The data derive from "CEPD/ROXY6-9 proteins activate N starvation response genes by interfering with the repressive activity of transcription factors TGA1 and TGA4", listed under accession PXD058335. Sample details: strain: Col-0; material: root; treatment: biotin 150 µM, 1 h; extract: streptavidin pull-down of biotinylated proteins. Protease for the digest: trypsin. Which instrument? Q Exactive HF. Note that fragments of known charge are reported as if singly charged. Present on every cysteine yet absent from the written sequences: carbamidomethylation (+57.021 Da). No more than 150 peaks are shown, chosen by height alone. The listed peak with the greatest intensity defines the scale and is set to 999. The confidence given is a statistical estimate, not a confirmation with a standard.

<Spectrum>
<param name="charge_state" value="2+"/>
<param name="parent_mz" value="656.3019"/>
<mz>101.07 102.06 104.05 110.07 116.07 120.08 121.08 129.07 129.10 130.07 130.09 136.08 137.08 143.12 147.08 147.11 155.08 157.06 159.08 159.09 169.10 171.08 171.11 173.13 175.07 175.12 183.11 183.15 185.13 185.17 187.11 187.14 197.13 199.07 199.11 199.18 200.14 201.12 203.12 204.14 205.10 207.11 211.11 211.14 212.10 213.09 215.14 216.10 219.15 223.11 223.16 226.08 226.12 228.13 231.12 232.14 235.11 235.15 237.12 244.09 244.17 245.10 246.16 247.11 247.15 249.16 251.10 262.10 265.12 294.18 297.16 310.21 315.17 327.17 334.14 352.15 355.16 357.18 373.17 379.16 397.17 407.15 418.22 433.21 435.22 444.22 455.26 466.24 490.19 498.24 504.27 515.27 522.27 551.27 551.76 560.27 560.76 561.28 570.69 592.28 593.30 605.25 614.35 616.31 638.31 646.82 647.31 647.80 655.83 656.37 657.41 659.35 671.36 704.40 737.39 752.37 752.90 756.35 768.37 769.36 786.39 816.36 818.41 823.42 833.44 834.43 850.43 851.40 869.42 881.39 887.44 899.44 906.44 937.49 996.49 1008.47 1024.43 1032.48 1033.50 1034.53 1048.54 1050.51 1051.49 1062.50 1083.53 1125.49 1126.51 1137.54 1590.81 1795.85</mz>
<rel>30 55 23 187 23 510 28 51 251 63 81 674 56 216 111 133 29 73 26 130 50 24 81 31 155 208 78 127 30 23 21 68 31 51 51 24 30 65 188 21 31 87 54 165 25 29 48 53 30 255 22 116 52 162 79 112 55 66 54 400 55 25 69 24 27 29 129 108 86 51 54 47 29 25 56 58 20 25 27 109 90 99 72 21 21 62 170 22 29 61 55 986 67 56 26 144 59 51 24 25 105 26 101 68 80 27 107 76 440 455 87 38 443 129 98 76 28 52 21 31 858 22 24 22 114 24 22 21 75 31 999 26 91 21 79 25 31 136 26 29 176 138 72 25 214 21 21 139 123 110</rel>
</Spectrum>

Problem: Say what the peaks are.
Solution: 175.12 = y1 +R, 232.14 = y2 +G, 418.22 = y3 +W, 515.27 = y4 +P, 614.35 = y5 +V, 671.36 = y6 +G, 786.39 = y7 +N[+0.9840], 887.44 = y8 +T, 444.22 = y8^2, 1050.51 = y9 +Y, 1137.54 = y10 +S, 175.07 = b2 +SS, 262.10 = b3 +S, 498.24 = y4-NH3, 769.36 = y7-NH3, 869.42 = y8-H2O, 435.22 = y8-H2O^2, 1032.48 = y9-H2O, 560.27 = y10-H2O^2, 157.06 = b2-H2O, 244.09 = b3-H2O, 407.15 = b4-H2O, 147.08 = a2, 197.13 = int VP, 223.11 = int SY-CO, 237.12 = int YT-CO, 247.11 = int YT-H2O, 251.10 = int SY, 265.12 = int YT, 334.14 = int SYT-H2O, 352.15 = int SYT, 373.17 = int TN[+0.9840]GV, 136.08 = imm. Y, 159.09 = imm. W, 137.08 = imm. Y iso1, 245.10 = b3-H2O iso1

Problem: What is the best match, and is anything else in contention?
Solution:
  SSSYTN[+0.9840]GVPWGR: high, 99%